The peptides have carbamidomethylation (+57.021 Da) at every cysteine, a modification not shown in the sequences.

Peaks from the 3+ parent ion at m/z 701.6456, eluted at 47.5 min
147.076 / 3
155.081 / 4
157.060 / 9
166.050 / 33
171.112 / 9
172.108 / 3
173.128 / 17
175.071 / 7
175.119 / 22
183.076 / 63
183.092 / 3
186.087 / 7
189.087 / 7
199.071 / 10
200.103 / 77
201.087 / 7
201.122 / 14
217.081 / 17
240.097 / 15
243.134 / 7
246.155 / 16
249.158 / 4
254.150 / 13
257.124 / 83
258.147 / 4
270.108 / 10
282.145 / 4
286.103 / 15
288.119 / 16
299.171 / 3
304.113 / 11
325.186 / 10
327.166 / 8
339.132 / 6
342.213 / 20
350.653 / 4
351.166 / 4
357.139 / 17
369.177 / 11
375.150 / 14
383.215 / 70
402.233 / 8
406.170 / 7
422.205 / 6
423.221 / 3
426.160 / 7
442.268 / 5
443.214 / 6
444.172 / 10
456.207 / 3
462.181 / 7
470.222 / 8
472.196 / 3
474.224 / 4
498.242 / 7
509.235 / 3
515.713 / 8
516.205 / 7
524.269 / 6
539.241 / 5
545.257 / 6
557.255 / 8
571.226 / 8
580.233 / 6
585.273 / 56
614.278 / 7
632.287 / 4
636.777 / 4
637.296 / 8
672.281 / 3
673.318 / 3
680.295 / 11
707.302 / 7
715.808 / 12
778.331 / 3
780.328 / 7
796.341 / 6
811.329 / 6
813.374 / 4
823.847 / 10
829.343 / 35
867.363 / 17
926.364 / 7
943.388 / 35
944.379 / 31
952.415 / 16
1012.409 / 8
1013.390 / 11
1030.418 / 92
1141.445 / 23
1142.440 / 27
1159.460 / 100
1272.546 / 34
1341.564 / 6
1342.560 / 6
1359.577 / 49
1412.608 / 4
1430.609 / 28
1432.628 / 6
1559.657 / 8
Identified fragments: 175.119 -> y1 +R; 246.155 -> y2 +A; 383.215 -> y3 +H; 498.242 -> y4 +D; 585.273 -> y5 +S; 350.653 -> y6++ +D; 829.343 -> y7 +E; 943.388 -> y8 +N; 472.196 -> y8++; 1030.418 -> y9 +S; 515.713 -> y9++; 1159.460 -> y10 +E; 580.233 -> y10++; 1272.546 -> y11 +I; 636.777 -> y11++; 1359.577 -> y12 +S; 680.295 -> y12++; 1430.609 -> y13 +A; 715.808 -> y13++; 1559.657 -> y14 +E; 780.328 -> y14++; 823.847 -> y15++ +S; 867.363 -> y16++ +S; 952.415 -> y18++ +GL; 200.103 -> b2 +AQ; 257.124 -> b3 +G; 673.318 -> b7; 811.329 -> y7-H2O; 406.170 -> y7-H2O++; 926.364 -> y8-NH3; 1012.409 -> y9-H2O; 1013.390 -> y9-NH3; 1141.445 -> y10-H2O; 1142.440 -> y10-NH3; 571.226 -> y10-H2O++; 1341.564 -> y12-H2O; 1342.560 -> y12-NH3; 1412.608 -> y13-H2O; 707.302 -> y13-NH3++; 183.076 -> b2-NH3; 240.097 -> b3-NH3; 813.374 -> b9-H2O; 172.108 -> a2; 147.076 -> SS-CO internal; 157.060 -> SS-H2O internal; 171.112 -> GL internal; 173.128 -> LS-CO internal; 175.071 -> SS internal; 186.087 -> QG internal; 189.087 -> SE-CO internal; 199.071 -> SE-H2O internal; 201.087 -> EA internal; 201.122 -> LS internal; 217.081 -> SE internal; 243.134 -> IE internal; 258.147 -> GLS internal; 270.108 -> SEA-H2O internal; 286.103 -> SSE-H2O internal; 288.119 -> SEA internal; 299.171 -> QGL internal; 304.113 -> SSE internal; 375.150 -> SSEA internal
Sequence: AQGLSSEASIESNEDSDHAR (firm, 99%)
Modified residues: none
Elemental formula: C82H131N27O38
Calculated mass: 2101.9148 Da
Precursor error: +0.1 ppm
Intensity explained: 80%
Backbone bonds with an ion: 18 of 19
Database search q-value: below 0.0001
Species: Mus musculus
Neutral mass: 2101.915 Da
Order not fixed by the main ion series: A1-Q2

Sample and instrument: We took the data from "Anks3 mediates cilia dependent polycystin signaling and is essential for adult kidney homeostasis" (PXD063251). Origin (species): Mus musculus. Digested with trypsin. Measured on Q Exactive Plus.